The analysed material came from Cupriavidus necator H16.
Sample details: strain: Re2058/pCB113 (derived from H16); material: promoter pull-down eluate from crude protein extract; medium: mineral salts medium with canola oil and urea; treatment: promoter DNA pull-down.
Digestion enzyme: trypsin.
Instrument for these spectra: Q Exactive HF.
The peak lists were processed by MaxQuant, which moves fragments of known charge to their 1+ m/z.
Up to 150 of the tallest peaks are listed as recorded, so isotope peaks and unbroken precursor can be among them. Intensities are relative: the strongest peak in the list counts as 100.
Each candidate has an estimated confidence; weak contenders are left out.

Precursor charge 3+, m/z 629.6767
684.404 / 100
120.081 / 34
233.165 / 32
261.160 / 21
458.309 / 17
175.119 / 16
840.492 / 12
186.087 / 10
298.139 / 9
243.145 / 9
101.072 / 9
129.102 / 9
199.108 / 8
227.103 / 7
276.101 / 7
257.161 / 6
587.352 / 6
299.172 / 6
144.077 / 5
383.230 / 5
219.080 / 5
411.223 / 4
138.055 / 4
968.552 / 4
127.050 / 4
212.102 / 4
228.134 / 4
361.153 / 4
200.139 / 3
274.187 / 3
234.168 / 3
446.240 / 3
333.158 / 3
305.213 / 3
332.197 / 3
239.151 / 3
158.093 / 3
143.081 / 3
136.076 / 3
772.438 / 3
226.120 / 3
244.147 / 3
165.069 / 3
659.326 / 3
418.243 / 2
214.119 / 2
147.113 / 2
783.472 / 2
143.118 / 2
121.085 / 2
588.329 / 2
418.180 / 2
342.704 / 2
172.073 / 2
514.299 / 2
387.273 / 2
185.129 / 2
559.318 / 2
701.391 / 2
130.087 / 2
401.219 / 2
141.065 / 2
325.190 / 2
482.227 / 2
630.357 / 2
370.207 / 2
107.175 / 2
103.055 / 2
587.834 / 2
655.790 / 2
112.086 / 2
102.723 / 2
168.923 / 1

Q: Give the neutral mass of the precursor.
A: 1886.008 Da, which is the difference m/z − 1.00728 multiplied by 3.

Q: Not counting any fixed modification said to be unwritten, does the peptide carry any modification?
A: Yes, the peptide has oxidation on M9.

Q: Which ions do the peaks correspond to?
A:
ion	m/z
y1 +R	175.12
y2 +V	274.19
y3 +I	387.27
y4 +A	458.31
y5 +E	587.35
y6 +P	684.40
y6(2+)	342.70
y7 +V	783.47
y8 +G	840.49
y9 +Q	968.55
b2 +LF	261.16
b3 +A	332.20
b4 +N	446.24
b5 +I	559.32
b7 +AA	701.39
b8 +A	772.44
y1-17	158.09
y2-17	257.16
y7-18(2+)	383.23
a2	233.17
a4	418.24
internal AA	143.08
internal IA	185.13
internal AN	186.09
internal PE-28	199.11
internal NI-28	200.14
internal AAA	214.12
internal AM(ox)	219.08
internal PE	227.10
internal NI	228.13
internal M(ox)Q	276.10
internal PEA	298.14
internal ANI	299.17
internal FAN	333.16
internal AAAM(ox)	361.15
internal ANIA	370.21
internal PEAI	411.22
imm Q	101.07
imm R-17	112.09
imm F	120.08
imm F 13C	121.09
a2 13C	234.17

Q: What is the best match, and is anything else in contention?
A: LFANIAAAM(ox)QGVPEAIVR - 99%

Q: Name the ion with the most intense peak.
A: The peak at m/z 684.404 belongs to y6, i.e. the last 6 residues (PEAIVR), charge 1+.

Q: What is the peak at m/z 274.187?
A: Ion: y2. m/z: 274.187. Corresponds to the last 2 residues (VR), charge 1+.

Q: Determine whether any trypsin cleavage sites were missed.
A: No, none.